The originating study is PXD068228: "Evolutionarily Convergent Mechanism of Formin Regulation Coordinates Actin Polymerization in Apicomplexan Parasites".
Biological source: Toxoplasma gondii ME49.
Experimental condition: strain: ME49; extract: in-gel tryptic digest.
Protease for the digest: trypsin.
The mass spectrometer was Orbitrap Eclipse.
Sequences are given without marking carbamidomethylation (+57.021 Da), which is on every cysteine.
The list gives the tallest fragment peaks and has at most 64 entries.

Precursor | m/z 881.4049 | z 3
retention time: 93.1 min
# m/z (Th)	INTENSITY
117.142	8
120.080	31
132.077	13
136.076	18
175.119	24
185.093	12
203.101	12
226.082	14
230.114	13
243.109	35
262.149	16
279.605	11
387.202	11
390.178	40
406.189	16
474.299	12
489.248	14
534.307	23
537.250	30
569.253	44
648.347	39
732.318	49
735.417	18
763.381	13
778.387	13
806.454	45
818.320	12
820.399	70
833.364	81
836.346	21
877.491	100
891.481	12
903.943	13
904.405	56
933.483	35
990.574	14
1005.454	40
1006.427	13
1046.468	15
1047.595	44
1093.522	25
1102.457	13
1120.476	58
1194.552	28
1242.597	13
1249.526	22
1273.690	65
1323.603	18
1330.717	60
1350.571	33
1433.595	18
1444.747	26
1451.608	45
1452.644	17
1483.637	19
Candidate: TQEQSDFPILCETCLGDNPYVR (99%)
Modified residues: only the fixed ones | Elemental formula: C112H172N30O40S2 | Theoretical neutral mass: 2641.1789 Da | Explained intensity: 27% | Bond coverage: 13 of 21 | Neutral mass: 2641.193 Da | Stretches of unproven order: T1-Q2, E3-F7, P8-I9, P19-V21
Explained peaks: 120.080 -> imm(F) | 136.076 -> imm(Y) | 175.119 -> y1 | 230.114 -> b2 | 534.307 -> y4 | 648.347 -> y5 | 763.381 -> y6 | 818.320 -> b7-H2O | 820.399 -> y7 | 836.346 -> b7 | 903.943 -> y15++ | 933.483 -> y8 | 1046.468 -> b9 | 1093.522 -> y9 | 1194.552 -> y10 | 1323.603 -> y11 | 1483.637 -> y12
Another precursor seems to contribute: NQFFLQLNSVTTEDTATYYCAR/3 at m/z 881.41, with 243.109 -> b2 | 390.178 -> b3 | 406.189 -> y3 | 537.250 -> b4 | 569.253 -> y4 | 732.318 -> y5 | 778.387 -> b6 | 833.364 -> y6 | 891.481 -> b7 | 904.405 -> y7 | 1005.454 -> y8 | 1120.476 -> y9 | 1249.526 -> y10 | 1350.571 -> y11 | 1451.608 -> y12